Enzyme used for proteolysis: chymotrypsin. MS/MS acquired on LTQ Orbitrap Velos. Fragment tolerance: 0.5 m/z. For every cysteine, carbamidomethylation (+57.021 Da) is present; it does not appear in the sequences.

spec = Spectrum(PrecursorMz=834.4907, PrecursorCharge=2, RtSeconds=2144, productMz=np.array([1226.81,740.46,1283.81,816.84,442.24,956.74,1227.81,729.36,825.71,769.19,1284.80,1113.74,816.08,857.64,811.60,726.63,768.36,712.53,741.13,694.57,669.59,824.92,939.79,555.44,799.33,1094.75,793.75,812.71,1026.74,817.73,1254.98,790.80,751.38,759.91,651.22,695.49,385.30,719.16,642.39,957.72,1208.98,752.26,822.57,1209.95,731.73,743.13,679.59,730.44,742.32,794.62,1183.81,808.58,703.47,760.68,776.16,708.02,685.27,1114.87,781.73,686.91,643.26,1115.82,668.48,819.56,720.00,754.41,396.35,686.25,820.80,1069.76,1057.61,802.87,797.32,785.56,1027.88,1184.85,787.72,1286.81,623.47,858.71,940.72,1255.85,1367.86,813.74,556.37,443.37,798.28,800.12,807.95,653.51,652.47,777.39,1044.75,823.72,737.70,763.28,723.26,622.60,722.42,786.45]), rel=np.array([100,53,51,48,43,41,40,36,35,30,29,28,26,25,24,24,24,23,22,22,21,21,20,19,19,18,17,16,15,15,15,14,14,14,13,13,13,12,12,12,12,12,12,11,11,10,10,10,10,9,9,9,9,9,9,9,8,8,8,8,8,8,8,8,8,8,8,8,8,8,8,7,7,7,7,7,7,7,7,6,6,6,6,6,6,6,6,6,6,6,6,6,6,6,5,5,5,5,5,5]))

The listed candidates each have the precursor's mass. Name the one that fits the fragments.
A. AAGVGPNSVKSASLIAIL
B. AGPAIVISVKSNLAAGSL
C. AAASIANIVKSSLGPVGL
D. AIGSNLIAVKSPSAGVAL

Answer: C
Matched fragment ions of the b and y series: 6 for A, 6 for B, 22 for C and 7 for D.

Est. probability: 0.99
Interpreted peaks:
- y4, 385.30
- b5-H2O, 396.35
- y5, 442.24
- y5 M+1, 443.37
- y6, 555.44
- y6 M+1, 556.37
- y7, 642.39
- b8-H2O, 694.57
- b8, 712.53
- y8, 729.36
- y8 M+1, 730.44
- b16^2+, 740.46
- b9, 811.60
- precursor-H2O^2+, 825.71
- y9, 857.64
- y9 M+1, 858.71
- y10, 956.74
- y10 M+1, 957.72
- b11, 1026.74
- b11 M+1, 1027.88
- y11, 1069.76
- b12, 1113.74
- b12 M+1, 1114.87
- y12, 1183.81
- y12 M+1, 1184.85
- b13, 1226.81
- b13 M+1, 1227.81
- y13, 1254.98
- b14, 1283.81
- b14 M+1, 1284.80
- y14, 1367.86